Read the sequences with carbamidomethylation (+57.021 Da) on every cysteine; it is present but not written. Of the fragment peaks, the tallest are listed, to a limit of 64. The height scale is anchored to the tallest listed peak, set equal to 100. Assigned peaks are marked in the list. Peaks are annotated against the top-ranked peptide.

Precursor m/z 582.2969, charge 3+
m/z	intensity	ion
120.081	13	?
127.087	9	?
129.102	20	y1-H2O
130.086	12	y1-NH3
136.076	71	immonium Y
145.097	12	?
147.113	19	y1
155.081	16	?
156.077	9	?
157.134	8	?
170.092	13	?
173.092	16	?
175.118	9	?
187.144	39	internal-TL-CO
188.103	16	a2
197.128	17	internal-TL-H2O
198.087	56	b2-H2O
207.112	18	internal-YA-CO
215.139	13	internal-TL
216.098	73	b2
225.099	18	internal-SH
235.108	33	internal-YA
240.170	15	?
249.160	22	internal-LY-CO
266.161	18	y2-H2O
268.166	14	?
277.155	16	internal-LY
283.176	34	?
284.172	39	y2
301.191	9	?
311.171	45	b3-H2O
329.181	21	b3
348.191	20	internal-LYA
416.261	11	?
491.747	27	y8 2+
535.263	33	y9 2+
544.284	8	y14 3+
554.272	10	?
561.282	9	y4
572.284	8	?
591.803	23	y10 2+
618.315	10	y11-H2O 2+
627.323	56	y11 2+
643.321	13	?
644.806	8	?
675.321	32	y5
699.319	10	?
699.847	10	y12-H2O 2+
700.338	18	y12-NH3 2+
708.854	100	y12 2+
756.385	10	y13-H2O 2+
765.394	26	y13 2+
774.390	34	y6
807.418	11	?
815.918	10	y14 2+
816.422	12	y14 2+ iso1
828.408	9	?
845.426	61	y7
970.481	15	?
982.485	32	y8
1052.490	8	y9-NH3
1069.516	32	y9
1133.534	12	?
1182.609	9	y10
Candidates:
1. [Carbamyl]-ATLYALSHAVNNYHK, highly likely, 85%
2. anything else, less likely, 15%
Precursor error: -0.2 ppm
Intensity explained: 80%
Cleavages seen: 13 of 14
Protein match: Apolipoprotein B-100 (APOB, P04114)
Organism: Homo sapiens
Neutral mass: 1743.869 Da
Stretches of unproven order: N12-Y13

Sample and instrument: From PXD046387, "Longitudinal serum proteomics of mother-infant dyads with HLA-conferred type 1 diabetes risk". Taxon: Homo sapiens. Sample conditions: material: serum; clinical group: HLA-conferred type 1 diabetes risk; time: time of delivery. The peptides result from digestion with trypsin. The fragmentation method was HCD, and the measurements were made on Q Exactive HF.